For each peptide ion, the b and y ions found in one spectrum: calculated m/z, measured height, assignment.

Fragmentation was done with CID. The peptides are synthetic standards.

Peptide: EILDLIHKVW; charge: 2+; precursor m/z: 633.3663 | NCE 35
m/z: 205.097 rel: 21.0 ann: y1
m/z: 243.134 rel: 8.0 ann: b2
m/z: 304.166 rel: 13.0 ann: y2
m/z: 356.218 rel: 3.0 ann: b3
m/z: 398.247 rel: 4.0 ann: y6++
m/z: 432.261 rel: 18.0 ann: y3
m/z: 455.761 rel: 3.0 ann: y7++
m/z: 471.245 rel: 12.0 ann: b4
m/z: 481.787 rel: 8.0 ann: b8++
m/z: 512.303 rel: 29.0 ann: y8++
m/z: 531.321 rel: 100.0 ann: b9++
m/z: 569.319 rel: 36.0 ann: y4
m/z: 584.329 rel: 18.0 ann: b5
m/z: 682.404 rel: 17.0 ann: y5
m/z: 697.413 rel: 5.0 ann: b6
m/z: 795.488 rel: 9.0 ann: y6
m/z: 834.472 rel: 16.0 ann: b7
m/z: 910.515 rel: 14.0 ann: y7
m/z: 962.567 rel: 25.0 ann: b8
m/z: 1023.599 rel: 12.0 ann: y8
m/z: 1061.635 rel: 35.0 ann: b9
m/z: 1136.683 rel: 2.0 ann: y9

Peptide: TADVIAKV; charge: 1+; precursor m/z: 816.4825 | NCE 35
m/z: 246.181 rel: 7.5 ann: y2
m/z: 288.119 rel: 33.7 ann: b3
m/z: 317.218 rel: 27.5 ann: y3
m/z: 387.187 rel: 58.7 ann: b4
m/z: 430.302 rel: 30.0 ann: y4
m/z: 500.271 rel: 72.5 ann: b5
m/z: 529.371 rel: 42.5 ann: y5
m/z: 571.309 rel: 100.0 ann: b6
m/z: 644.398 rel: 16.2 ann: y6
m/z: 699.404 rel: 83.7 ann: b7
m/z: 715.435 rel: 2.5 ann: y7

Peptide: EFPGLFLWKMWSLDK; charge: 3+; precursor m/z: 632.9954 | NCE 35
m/z: 231.632 rel: 8.3 ann: y4++
m/z: 547.279 rel: 4.2 ann: y8++
m/z: 603.821 rel: 20.8 ann: y9++
m/z: 648.335 rel: 4.2 ann: y5
m/z: 677.355 rel: 100.0 ann: y10++
m/z: 762.408 rel: 25.0 ann: y12++
m/z: 779.376 rel: 4.2 ann: y6
m/z: 810.934 rel: 95.8 ann: y13++

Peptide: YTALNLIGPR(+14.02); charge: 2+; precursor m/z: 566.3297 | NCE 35
m/z: 189.135 rel: 8.0 ann: y1
m/z: 265.118 rel: 15.0 ann: b2
m/z: 285.192 rel: 2.0 ann: y5++
m/z: 286.187 rel: 18.0 ann: y2
m/z: 336.155 rel: 17.0 ann: b3
m/z: 342.214 rel: 1.0 ann: y6++
m/z: 343.209 rel: 100.0 ann: y3
m/z: 398.756 rel: 5.0 ann: y7++
m/z: 434.274 rel: 18.0 ann: y8++
m/z: 449.239 rel: 16.0 ann: b4
m/z: 456.293 rel: 63.0 ann: y4
m/z: 484.798 rel: 9.0 ann: y9++
m/z: 676.366 rel: 14.0 ann: b6
m/z: 683.420 rel: 65.0 ann: y6
m/z: 789.451 rel: 36.0 ann: b7
m/z: 796.504 rel: 32.0 ann: y7
m/z: 846.472 rel: 8.0 ann: b8
m/z: 867.541 rel: 64.0 ann: y8
m/z: 943.525 rel: 3.0 ann: b9
m/z: 968.589 rel: 4.0 ann: y9